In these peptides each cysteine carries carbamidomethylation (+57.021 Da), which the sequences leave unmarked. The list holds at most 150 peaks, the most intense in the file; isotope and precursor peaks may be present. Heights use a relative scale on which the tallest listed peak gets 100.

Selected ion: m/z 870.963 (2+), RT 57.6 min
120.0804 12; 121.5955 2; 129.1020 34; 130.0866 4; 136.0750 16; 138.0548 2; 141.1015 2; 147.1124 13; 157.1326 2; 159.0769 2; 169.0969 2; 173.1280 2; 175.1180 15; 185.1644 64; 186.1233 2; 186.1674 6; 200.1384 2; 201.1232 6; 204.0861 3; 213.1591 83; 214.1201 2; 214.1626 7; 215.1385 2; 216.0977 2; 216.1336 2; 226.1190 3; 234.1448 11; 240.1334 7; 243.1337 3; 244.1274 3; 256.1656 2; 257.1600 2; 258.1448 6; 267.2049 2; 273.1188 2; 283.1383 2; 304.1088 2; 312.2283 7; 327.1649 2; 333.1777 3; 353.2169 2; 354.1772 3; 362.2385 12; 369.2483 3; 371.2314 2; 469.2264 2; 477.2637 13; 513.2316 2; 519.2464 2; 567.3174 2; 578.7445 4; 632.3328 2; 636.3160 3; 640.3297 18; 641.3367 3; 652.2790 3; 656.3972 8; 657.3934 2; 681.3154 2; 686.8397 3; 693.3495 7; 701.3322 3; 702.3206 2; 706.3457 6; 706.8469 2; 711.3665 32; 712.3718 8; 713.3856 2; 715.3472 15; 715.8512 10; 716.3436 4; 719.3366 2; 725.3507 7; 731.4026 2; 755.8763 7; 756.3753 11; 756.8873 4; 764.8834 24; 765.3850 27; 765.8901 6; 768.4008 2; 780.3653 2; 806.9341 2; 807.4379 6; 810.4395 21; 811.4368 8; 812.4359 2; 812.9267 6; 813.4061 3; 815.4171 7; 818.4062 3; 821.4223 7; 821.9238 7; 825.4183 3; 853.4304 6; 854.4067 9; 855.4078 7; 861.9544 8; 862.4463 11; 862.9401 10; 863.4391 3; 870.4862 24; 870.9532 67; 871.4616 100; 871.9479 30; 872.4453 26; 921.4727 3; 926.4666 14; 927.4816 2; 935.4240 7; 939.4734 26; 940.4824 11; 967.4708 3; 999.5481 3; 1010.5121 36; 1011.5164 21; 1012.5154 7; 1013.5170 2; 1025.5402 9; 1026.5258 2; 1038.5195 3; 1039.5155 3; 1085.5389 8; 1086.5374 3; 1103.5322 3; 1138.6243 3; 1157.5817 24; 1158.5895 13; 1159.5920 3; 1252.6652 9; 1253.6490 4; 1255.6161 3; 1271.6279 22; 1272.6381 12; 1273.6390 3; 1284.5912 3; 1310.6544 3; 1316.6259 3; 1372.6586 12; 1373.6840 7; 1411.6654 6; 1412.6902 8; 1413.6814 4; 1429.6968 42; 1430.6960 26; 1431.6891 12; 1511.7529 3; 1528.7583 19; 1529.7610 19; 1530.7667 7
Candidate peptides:
1. VLVGTNFAEVAYDKSK | confident
PTMs: none
Elemental formula: C79H125N19O25
Calculated mass: 1739.9094 Da
Explained intensity: 75%
Cleavages seen: 15 of 15
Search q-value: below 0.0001
Observed mass: 1739.911 Da
Order not shown by the fragments: none
Fragment assignments:
- y1 +K, 147.1124
- y2 +S, 234.1448
- y3 +K, 362.2385
- y4 +D, 477.2637
- y5 +Y, 640.3297
- y6 +A, 711.3665
- y7 +V, 810.4395
- y8 +E, 939.4734
- y9 +A, 1010.5121
- y10 +F, 1157.5817
- y11 +N, 1271.6279
- y11++, 636.3160
- y12 +T, 1372.6586
- y12++, 686.8397
- y13 +G, 1429.6968
- y13++, 715.3472
- y14 +V, 1528.7583
- y14++, 764.8834
- y15++ +L, 821.4223
- b2 +VL, 213.1591
- b3 +V, 312.2283
- b4 +G, 369.2483
- b7 +TNF, 731.4026
- y1-H2O, 129.1020
- y1-NH3, 130.0866
- y2-H2O, 216.1336
- y6-H2O, 693.3495
- y8-H2O, 921.4727
- y13-H2O, 1411.6654
- y13-H2O++, 706.3457
- y14-NH3, 1511.7529
- y14-H2O++, 755.8763
- y14-NH3++, 756.3753
- b6-NH3, 567.3174
- a2, 185.1644
- parent-H2O++, 861.9544
- parent-NH3++, 862.4463
- parent++, 870.9532
- internal GT, 159.0769
- internal TN, 216.0977
- internal VGT-H2O, 240.1334
- internal DK, 244.1274
- internal VGT, 258.1448
- internal GTN, 273.1188
- imm. F, 120.0804
- imm. Y, 136.0750
- a2 isotope, 186.1674
- b2 isotope, 214.1626
- y5 isotope, 641.3367
- y13-H2O++ isotope, 706.8469
- y6 isotope, 712.3718
- y13++ isotope, 715.8512
- y14++ isotope, 765.3850
- y14++ 2nd isotope, 765.8901
- y7 isotope, 811.4368
- y7 2nd isotope, 812.4359
- y15++ isotope, 821.9238
- parent-NH3++ isotope, 862.9401
- parent-NH3++ 2nd isotope, 863.4391
- parent++ isotope, 871.4616
- y8 isotope, 940.4824
- y9 isotope, 1011.5164
- y9 2nd isotope, 1012.5154
- y9 3rd isotope, 1013.5170
- y10 isotope, 1158.5895
- y10 2nd isotope, 1159.5920
- y11 isotope, 1272.6381
- y11 2nd isotope, 1273.6390
- y13 isotope, 1430.6960
- y13 2nd isotope, 1431.6891
- y14 isotope, 1529.7610
- y14 2nd isotope, 1530.7667

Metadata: Sample organism: Nasonia vitripennis. enzyme=trypsin. Spectra were acquired on Q Exactive HF.